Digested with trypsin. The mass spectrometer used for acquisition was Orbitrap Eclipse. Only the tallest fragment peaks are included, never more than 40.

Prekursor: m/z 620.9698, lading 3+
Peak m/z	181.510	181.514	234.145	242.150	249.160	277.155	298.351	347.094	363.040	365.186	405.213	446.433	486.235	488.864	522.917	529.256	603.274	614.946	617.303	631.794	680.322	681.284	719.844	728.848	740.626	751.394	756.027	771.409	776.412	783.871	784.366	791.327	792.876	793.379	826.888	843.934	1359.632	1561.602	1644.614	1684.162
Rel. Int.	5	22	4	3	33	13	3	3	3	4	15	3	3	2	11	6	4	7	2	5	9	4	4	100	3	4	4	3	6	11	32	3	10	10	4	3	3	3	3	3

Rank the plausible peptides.
YLQPPNNEEPWKMSK, confident, 99%

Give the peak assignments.
y12^2+ at 728.848 | a2 at 249.160 | y13-NH3^2+ at 784.366 | b3 at 405.213 | b2 at 277.155 | y13-H2O^2+ at 783.871 | y13^2+ 13C at 793.379 | y13^2+ at 792.876 | y11^2+ at 680.322 | y6 at 776.412 | y10^2+ at 631.794 | y12-H2O^2+ at 719.844 | y3 at 365.186 | int PPNNEE at 681.284 | y2 at 234.145 | y12^3+ at 486.235 | y11 at 1359.632 | int LQ at 242.150